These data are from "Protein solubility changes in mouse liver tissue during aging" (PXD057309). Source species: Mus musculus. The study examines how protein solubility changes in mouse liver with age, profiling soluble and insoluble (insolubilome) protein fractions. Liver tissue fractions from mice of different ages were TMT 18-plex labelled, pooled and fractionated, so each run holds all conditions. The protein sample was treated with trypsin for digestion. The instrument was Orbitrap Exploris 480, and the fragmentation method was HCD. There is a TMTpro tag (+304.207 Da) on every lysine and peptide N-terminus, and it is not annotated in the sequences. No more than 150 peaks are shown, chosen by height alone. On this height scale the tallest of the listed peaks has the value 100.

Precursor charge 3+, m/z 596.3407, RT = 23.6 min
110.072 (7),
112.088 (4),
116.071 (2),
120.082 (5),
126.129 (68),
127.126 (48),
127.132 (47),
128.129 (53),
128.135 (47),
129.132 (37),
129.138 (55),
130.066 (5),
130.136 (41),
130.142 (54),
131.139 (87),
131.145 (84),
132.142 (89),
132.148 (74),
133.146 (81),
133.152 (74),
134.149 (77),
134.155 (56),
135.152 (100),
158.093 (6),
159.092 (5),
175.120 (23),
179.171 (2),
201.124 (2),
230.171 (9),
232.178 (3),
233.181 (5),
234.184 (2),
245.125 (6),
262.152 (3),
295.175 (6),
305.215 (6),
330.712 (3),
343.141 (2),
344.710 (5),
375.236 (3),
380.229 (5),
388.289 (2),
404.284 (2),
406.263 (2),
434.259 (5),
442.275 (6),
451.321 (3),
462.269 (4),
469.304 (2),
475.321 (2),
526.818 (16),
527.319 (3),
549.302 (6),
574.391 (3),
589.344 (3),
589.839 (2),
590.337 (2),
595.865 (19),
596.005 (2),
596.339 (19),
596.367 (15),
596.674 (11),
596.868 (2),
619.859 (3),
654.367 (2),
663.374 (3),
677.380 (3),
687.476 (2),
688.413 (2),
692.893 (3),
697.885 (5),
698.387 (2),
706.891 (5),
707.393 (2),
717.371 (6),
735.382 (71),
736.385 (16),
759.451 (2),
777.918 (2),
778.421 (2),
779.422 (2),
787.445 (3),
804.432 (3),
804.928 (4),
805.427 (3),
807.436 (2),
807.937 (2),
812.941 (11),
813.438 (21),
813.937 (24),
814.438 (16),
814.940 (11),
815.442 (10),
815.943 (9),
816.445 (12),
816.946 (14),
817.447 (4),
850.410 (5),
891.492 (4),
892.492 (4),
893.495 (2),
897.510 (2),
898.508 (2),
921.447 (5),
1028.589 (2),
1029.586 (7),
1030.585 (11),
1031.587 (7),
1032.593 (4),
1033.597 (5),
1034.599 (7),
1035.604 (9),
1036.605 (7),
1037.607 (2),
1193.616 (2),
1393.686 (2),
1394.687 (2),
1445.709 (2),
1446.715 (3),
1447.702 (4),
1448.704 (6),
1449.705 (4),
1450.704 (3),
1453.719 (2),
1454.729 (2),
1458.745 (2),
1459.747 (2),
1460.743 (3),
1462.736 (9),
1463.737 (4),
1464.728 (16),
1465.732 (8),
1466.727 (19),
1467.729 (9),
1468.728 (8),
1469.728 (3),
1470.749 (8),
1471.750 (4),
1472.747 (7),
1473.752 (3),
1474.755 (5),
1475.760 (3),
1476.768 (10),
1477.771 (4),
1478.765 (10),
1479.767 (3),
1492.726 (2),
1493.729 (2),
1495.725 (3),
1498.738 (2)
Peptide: EKADWSSLSR
ID confidence: 99%
Modifications: only the fixed ones; Elemental formula: C66[13C]14H129N17[15N]4O24; Calculated monoisotopic mass: 1785.9870 Da; Error: +7.4 ppm; Share of listed intensity explained: 73%; Bonds covered: 9 of 9; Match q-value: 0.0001; Source protein: Cytochrome c oxidase subunit 4 isoform 1, mitochondrial (Cox4i1, P19783); Position in protein: 66-75; Neutral mass: 1786.000 Da; Residues whose order the peaks leave open: none
What each peak is:
175.120 → y1
262.152 → y2
375.236 → y3
462.269 → y4
549.302 → y5
735.382 → y6
850.410 → y7
921.447 → y8
677.380 → y9²⁺
434.259 → b1
469.304 → b3²⁺
526.818 → b4²⁺
619.859 → b5²⁺
663.374 → b6²⁺
706.891 → b7²⁺
158.093 → y1-NH3
245.125 → y2-NH3
717.371 → y6-H2O
1035.604 → b4-NH3
654.367 → b6-H2O²⁺
697.885 → b7-H2O²⁺
406.263 → a1
596.339 → precursor³⁺
112.088 → imm(R-NH3)
159.092 → imm(W)
305.215 → whole tag
126.129 → reporter
127.126 → reporter
127.132 → reporter
128.129 → reporter
128.135 → reporter
129.132 → reporter
129.138 → reporter
130.136 → reporter
130.142 → reporter
131.139 → reporter
131.145 → reporter
132.142 → reporter
132.148 → reporter
133.146 → reporter
133.152 → reporter
134.149 → reporter
134.155 → reporter
135.152 → reporter
527.319 → b4²⁺ iso1
596.674 → precursor³⁺ iso1
698.387 → b7-H2O²⁺ iso1
707.393 → b7²⁺ iso1
736.385 → y6 iso1
1036.605 → b4-NH3 iso1
1037.607 → b4-NH3 iso2